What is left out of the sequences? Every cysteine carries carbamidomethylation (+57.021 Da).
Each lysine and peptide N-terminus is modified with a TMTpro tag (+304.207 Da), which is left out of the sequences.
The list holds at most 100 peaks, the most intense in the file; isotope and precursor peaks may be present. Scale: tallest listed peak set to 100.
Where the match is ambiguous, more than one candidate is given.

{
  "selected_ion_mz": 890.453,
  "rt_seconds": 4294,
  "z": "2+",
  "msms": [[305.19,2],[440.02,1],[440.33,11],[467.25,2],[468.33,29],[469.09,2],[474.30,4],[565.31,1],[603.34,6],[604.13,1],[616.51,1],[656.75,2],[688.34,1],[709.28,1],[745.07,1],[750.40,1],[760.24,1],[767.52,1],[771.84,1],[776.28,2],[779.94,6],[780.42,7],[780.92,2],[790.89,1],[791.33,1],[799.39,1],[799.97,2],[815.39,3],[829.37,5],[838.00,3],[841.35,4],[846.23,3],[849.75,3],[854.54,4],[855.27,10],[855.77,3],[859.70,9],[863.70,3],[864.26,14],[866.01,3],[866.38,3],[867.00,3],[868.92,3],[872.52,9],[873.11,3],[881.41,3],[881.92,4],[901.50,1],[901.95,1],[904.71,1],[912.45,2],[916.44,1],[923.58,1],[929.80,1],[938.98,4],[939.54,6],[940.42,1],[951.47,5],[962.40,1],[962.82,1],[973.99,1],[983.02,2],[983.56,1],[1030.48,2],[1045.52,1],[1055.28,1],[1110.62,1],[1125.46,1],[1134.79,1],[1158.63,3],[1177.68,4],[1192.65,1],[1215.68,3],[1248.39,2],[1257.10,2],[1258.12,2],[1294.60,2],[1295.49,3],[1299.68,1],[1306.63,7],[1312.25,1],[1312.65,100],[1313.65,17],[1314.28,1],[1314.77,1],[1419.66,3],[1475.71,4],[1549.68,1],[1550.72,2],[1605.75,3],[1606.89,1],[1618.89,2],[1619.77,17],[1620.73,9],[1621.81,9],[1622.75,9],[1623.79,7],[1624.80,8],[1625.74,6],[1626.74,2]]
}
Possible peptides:
  YPGGANSPEELWR (firm)
Molecular formula: C74[13C]7H119N19[15N]2O24; Share of listed intensity explained: 45%; Backbone bonds with an ion: 8 of 12; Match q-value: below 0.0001; Protein's organism: Streptomyces formicae; Order taken from the database: G4-S7, P8-E9
Annotated peaks: 440.33 is a1; 468.33 is b1; 474.30 is y3; 603.34 is y4; 656.75 is y12 2+; 829.37 is y6; 881.41 is p-H2O 2+; 951.47 is b7; 1158.63 is y10; 1177.68 is b9; 1215.68 is y11; 1306.63 is b10; 1312.65 is y12; 1313.65 is y12 isotope; 1419.66 is b11; 1605.75 is b12; 1606.89 is b12 isotope

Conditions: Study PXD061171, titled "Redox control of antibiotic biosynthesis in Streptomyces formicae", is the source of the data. Organism of origin: Streptomyces formicae. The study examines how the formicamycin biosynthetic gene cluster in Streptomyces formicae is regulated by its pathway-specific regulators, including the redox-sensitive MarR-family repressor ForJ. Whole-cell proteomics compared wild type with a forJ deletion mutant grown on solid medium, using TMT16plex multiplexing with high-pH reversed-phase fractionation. Experimental condition: material: whole-cell biomass; medium: SFM agar; time: 5 days growth. Proteins were proteolysed with trypsin. Fragment spectra were generated by CID and measured on Orbitrap Eclipse. Fragments were measured at unit resolution, so match them within 0.5 m/z.